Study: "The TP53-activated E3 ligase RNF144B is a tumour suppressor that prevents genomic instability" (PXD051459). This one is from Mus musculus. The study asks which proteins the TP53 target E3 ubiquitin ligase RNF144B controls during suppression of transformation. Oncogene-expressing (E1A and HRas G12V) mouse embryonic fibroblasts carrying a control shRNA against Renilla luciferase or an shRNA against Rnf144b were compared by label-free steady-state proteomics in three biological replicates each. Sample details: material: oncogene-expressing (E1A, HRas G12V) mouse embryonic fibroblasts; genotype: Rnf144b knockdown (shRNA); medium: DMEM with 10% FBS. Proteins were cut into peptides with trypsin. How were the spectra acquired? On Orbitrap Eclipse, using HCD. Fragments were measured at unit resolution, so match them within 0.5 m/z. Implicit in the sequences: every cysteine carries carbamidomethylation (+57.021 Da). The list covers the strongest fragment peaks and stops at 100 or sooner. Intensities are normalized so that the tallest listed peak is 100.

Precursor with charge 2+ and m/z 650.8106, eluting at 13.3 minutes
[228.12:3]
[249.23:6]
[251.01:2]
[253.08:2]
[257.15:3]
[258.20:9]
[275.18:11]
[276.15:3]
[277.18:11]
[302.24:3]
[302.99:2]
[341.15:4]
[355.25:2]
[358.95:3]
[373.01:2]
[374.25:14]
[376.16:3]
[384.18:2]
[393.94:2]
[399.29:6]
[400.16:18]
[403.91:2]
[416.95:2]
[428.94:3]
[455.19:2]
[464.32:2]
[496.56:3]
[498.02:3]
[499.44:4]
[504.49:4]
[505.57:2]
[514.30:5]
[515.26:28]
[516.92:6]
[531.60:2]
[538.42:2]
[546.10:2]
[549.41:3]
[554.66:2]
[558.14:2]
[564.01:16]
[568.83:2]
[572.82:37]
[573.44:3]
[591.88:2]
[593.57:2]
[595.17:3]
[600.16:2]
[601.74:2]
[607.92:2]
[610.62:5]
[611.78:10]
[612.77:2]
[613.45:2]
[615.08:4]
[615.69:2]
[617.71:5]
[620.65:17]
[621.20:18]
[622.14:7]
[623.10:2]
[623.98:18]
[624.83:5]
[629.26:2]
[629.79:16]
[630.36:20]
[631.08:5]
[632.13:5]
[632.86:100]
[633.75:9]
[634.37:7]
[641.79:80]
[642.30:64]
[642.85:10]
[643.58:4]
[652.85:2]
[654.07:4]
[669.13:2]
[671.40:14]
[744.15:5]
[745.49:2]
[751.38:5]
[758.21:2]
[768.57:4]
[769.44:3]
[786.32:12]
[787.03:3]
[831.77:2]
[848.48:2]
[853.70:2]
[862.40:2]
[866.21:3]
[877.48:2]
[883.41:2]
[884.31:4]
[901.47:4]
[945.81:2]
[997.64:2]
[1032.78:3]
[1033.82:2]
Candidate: RGADDDRGPWR
Estimated probability: 90%
Modifications: none
Calculated monoisotopic mass: 1299.6068 Da
Explained intensity: 32%
Bond coverage: 4 of 10
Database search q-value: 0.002
Protein match: Eukaryotic translation initiation factor 3 subunit A (Eif3a, P23116)
Organism: Mus musculus
Observed mass: 1299.607 Da
Peak assignments: 641.79 (p-H2O(2+)), 572.82 (y_10(2+)), 515.26 (y_4 or b_5), 630.36 (b_6), 400.16 (b_4), 564.01 (b_10(2+) or y_10-H2O(2+)), 671.40 (y_5), 786.32 (y_6 or b_7), 258.20 (b_5(2+)), 901.47 (y_7), 257.15 (a_3), 883.41 (y_7-H2O)